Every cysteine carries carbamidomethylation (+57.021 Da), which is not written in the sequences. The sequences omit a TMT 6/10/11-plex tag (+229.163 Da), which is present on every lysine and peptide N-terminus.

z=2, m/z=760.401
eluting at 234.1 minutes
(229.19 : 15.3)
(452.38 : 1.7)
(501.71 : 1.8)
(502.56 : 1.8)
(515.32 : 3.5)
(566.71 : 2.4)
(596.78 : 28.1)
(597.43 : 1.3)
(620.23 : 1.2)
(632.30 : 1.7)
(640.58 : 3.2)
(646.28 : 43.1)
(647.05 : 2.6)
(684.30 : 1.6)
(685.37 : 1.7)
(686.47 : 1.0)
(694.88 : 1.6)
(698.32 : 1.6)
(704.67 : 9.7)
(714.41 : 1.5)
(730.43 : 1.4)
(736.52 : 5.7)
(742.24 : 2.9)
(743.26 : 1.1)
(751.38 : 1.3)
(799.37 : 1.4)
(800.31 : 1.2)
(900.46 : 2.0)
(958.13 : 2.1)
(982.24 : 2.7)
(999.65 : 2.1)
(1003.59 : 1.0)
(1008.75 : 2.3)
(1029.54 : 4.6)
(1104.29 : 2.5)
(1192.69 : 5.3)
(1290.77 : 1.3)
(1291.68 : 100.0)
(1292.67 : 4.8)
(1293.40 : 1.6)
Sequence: DIQQWEYVPL
Confidence in the match: 99%
Other possibilities: none found
Formula: C69[13C]4H107N14[15N]O20; Share of listed intensity explained: 49%; Backbone bonds with an ion: 5 of 9; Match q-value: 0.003; Protein match: Fumarylacetoacetase (Fah, P25093); Species: Rattus norvegicus; Specificity: one end was not made by the enzyme
Peak assignments:
229.19  y(2)
714.41  b(4)
900.46  b(5)
1029.54  b(6)
1192.69  b(7)
1291.68  b(8)
1292.67  b(8) isotope

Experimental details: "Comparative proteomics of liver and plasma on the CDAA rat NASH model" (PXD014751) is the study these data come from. Organism: Rattus norvegicus. The digest was prepared with trypsin. Acquired on Orbitrap Fusion Lumos with CID. The fragment scans are low resolution (about ±0.5 m/z).